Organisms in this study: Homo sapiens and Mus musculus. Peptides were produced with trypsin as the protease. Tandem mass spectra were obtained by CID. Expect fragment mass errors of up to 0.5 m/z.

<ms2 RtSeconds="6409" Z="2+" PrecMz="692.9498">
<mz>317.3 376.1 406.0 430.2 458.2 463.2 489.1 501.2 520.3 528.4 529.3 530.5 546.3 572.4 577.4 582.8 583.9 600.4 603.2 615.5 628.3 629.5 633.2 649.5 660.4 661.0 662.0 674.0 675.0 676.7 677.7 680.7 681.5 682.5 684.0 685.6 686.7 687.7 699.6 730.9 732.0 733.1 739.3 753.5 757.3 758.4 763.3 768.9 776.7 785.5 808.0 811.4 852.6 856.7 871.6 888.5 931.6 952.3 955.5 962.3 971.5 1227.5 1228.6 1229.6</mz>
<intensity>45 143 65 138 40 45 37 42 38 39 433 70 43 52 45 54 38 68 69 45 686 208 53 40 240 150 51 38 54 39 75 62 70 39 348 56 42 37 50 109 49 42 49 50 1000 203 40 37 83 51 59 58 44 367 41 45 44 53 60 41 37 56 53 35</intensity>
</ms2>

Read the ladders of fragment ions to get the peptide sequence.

The precursor, m/z 692.9498 with charge state 2+, has neutral mass 1383.885 Da.

y ions, from the C-terminus, starting at water plus a proton (19.018):
y1 376.1: +357.1 = K(+229.16)
y3 546.3: +170.2 = a gap consistent with A + V, or G + L/I
y4 603.2: +56.9 = G
y5 660.4: +57.2 = G
y6 757.3: +96.9 = P
y7 856.7: +99.4 = V
y8 955.5: +98.8 = V
What remains between the final y ion and the whole peptide (MH+)? 429.4 = a gap consistent with A + E, or L/I + S, or T + V, after taking off the terminal +229.16

For the b series, read from the N-terminus and start from a proton (1.007):
b1 317.3: +316.3 = S with the terminal +229.16
b2 430.2: +112.9 = L/I
b3 529.3: +99.1 = V
b4 628.3: +99.0 = V

Together the steps give (tmt)-SLVVPGG[gap 170.2]K(tmt), with each open stretch written as its mass. Read L as L or I.

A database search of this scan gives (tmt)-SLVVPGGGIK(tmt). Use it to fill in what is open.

170.2 = GI (calculated 170.106)
Its calculated mass is 1383.886 Da, and the precursor gives 1383.885.

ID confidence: 99%
Explained peaks: 317.3 (b1+), 376.1 (y1+), 430.2 (b2+), 501.2 (a3+), 529.3 (b3+), 530.5 (b3+ M+1), 546.3 (y3+), 600.4 (a4+), 603.2 (y4+), 628.3 (b4+), 629.5 (b4+ M+1), 660.4 (y5+), 684.0 (precursor-H2O++), 757.3 (y6+), 758.4 (y6+ M+1), 856.7 (y7+), 955.5 (y8+)